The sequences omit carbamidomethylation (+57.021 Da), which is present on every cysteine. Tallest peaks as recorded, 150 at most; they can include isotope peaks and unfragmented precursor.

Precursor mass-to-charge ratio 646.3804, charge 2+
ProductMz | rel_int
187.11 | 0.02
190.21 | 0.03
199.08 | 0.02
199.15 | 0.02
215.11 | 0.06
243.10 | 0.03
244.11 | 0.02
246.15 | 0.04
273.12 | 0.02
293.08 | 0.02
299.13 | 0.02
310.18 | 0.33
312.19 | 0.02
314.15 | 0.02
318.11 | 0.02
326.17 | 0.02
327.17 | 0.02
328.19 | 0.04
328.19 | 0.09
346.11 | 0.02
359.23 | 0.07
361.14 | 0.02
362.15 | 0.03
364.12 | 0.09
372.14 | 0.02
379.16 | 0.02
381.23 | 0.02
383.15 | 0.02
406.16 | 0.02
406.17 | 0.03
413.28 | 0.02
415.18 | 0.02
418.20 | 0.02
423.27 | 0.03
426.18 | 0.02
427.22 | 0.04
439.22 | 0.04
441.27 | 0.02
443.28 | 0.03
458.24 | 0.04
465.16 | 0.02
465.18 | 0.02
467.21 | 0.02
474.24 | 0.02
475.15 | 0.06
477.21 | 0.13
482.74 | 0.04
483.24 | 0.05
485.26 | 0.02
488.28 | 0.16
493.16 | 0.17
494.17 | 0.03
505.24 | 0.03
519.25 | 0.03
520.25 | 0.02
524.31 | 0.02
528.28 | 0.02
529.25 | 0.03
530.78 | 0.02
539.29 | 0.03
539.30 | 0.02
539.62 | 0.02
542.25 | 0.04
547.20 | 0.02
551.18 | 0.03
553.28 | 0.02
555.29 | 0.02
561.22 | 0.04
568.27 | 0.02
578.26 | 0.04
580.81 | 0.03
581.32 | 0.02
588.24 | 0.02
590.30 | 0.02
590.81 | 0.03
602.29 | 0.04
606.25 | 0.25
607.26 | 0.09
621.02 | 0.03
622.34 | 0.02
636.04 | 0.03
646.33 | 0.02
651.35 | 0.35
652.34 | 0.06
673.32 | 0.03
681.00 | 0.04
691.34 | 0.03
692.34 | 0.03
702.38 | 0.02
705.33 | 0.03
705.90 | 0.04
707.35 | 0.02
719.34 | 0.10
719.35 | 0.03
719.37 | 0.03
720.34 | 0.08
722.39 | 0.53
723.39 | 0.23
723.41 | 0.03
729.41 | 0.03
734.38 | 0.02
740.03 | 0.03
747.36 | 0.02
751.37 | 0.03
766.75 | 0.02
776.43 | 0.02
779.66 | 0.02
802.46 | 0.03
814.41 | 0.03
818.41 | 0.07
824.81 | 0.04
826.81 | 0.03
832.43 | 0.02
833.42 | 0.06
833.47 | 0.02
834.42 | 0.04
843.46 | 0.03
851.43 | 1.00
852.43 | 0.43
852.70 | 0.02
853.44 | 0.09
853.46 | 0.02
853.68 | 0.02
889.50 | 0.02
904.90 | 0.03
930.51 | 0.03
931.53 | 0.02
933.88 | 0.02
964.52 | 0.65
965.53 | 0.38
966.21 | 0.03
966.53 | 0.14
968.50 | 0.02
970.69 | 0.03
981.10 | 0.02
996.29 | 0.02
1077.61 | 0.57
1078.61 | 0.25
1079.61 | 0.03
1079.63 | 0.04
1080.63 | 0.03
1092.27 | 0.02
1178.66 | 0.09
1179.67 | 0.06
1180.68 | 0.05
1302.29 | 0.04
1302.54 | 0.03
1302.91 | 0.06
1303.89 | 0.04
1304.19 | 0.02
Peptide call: ITLLEAYELVK (0.99)
Matched intensity: 56%
Backbone bonds with an ion: 9 of 10
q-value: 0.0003
Observed mass: 1290.746 Da
Peak annotations: 246.15 y2, 359.23 y3, 488.28 y4, 651.35 y5, 722.39 y6, 851.43 y7, 964.52 y8, 1077.61 y9, 1178.66 y10, 215.11 b2, 328.19 b3, 441.27 b4, 705.33 y6-17, 833.42 y7-18, 310.18 b3-18, 423.27 b4-18, 187.11 a2, 413.28 a4, 652.34 y5 isotope, 723.39 y6 isotope, 852.43 y7 isotope, 965.53 y8 isotope, 1078.61 y9 isotope, 1179.67 y10 isotope

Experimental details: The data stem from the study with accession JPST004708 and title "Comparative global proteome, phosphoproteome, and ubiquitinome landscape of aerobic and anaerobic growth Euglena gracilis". The specimen is from Euglena gracilis. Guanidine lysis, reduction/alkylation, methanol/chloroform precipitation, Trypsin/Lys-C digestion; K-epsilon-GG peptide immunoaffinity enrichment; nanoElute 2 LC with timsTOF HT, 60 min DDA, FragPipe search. Recorded for this sample: strain: NIES-48; material: cells; treatment: anaerobic (sealed, dark, no shaking, 2 days); medium: nitrogen-free modified Cramer-Myers medium pH 3.5; extract: K-epsilon-GG ubiquitin remnant peptide enrichment; method: timsTOF HT, 60 min gradient, DDA. enzyme=trypsin. Fragment m/z values are accurate only to about 0.5.